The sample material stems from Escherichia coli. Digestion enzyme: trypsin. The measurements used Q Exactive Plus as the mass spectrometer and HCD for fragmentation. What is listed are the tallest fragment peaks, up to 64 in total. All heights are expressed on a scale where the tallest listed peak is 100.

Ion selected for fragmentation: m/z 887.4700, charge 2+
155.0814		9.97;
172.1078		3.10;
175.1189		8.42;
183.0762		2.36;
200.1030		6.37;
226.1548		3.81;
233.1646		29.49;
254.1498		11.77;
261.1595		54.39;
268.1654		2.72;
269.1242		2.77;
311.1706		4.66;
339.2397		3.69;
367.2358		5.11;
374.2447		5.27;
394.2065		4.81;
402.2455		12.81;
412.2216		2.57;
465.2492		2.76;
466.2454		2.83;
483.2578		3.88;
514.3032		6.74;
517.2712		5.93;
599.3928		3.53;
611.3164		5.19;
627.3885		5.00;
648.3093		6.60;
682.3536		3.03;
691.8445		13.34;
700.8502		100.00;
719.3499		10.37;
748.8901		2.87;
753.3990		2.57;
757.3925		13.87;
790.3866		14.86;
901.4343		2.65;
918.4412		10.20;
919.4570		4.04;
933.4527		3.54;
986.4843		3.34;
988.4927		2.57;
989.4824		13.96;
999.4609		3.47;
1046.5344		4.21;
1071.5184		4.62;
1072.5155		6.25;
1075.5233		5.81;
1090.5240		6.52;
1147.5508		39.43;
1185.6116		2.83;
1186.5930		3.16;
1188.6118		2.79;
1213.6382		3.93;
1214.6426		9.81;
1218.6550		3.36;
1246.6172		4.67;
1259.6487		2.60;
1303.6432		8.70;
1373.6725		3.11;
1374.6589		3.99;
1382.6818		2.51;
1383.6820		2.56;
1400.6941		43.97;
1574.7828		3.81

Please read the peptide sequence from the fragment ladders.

The precursor has m/z 887.4700 and charge 2+, which gives a neutral mass of 1772.925 Da.

y ions, from the C-terminus, starting at water plus a proton (19.018):
y1 175.1189: +156.1011 = R
y3 402.2455: +227.1266 = a mass that would fit A + R, or L/I + N, or Q + V
y4 517.2712: +115.0257 = D
y5 648.3093: +131.0381 = M
y6 719.3499: +71.0406 = A
y7 790.3866: +71.0367 = A
y8 918.4412: +128.0546 = Q
y9 989.4824: +71.0412 = A
y10 1090.5240: +101.0416 = T
y11 1147.5508: +57.0268 = G
y12 1246.6172: +99.0664 = V
y13 1303.6432: +57.0260 = G
y14 1400.6941: +97.0509 = P
Last y -> MH+ (whole peptide): 373.24 = residues left unassigned

The b ions, taken from the N-terminus, build up from a proton (1.007):
b2 261.1595: +260.1522 = a mass that would fit F + L/I
b3 374.2447: +113.0852 = L/I
b(n) 627.3885: +253.1438 = a mass that would fit P + R

From these steps alone: [gap 260.1522]LPGVGTAQAAMD[gap 227.1266]R. I and L are not distinguished.

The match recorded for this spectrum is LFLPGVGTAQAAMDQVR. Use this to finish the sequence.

Gap 260.1522 -> LF (260.152)
Gap 227.1266 -> QV (227.127)
Peptide mass: 1772.924 Da (calculated).

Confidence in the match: 0.99
Peak annotations:
700.8502: y14^2+
261.1595: b2
1400.6941: y14
1147.5508: y11
233.1646: a2
790.3866: y7
989.4824: y9
757.3925: y15^2+
691.8445: y14-H2O^2+
402.2455: y3
254.1498: int(PGV)
719.3499: y6
918.4412: y8
155.0814: int(PG)
1303.6432: y13
175.1189: y1
648.3093: y5
1090.5240: y10
200.1030: int(AQ)
1072.5155: y10-H2O
517.2712: y4
374.2447: b3
367.2358: int(LPGV)
627.3885: b6
1246.6172: y12
311.1706: int(PGVG)
483.2578: int(PGVGTA)
599.3928: a6
172.1078: int(AQ-CO)
268.1654: int(LPG)
412.2216: int(PGVGT)
1383.6820: y14-H2O isotope
1382.6818: y14-H2O